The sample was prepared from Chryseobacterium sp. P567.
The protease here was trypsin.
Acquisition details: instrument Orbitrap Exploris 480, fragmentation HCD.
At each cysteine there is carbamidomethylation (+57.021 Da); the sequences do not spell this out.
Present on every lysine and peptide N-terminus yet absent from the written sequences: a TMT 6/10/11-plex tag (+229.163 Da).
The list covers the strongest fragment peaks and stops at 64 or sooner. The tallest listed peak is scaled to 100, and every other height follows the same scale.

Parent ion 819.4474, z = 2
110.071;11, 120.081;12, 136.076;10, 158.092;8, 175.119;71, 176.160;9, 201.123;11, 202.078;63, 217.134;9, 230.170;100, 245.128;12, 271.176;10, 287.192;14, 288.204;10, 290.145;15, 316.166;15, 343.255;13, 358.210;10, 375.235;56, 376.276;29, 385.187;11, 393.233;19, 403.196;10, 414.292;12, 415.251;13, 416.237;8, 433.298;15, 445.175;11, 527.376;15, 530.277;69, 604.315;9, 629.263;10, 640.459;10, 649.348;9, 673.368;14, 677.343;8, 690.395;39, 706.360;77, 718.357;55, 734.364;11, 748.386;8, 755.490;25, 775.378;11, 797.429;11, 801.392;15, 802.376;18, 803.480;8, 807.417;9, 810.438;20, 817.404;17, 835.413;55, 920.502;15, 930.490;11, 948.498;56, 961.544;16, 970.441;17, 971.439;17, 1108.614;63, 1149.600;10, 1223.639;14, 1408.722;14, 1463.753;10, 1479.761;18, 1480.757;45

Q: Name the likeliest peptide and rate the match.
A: GQDFGTIPFASIR, 99%

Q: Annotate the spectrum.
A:
120.081: immonium F
158.092: y_1-NH3
175.119: y_1
201.123: internal SI
217.134: internal PF-CO
230.170: whole tag
245.128: internal PF
271.176: y_2-NH3
287.192: b_1
288.204: y_2
316.166: internal PFA
358.210: y_3-NH3
375.235: y_3
393.233: y_7-H2O++
403.196: internal PFAS
415.251: b_2
530.277: b_3
649.348: a_4
673.368: y_6-NH3
677.343: b_4
690.395: y_6
734.364: b_5
803.480: y_7
807.417: a_6
810.438: precursor-H2O++
817.404: b_6-H2O
835.413: b_6
920.502: a_7
930.490: b_7-H2O
948.498: b_7
961.544: y_9
1108.614: y_10
1223.639: y_11

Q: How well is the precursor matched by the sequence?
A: Since the calculated m/z is 819.4461, the error works out to +1.6 ppm.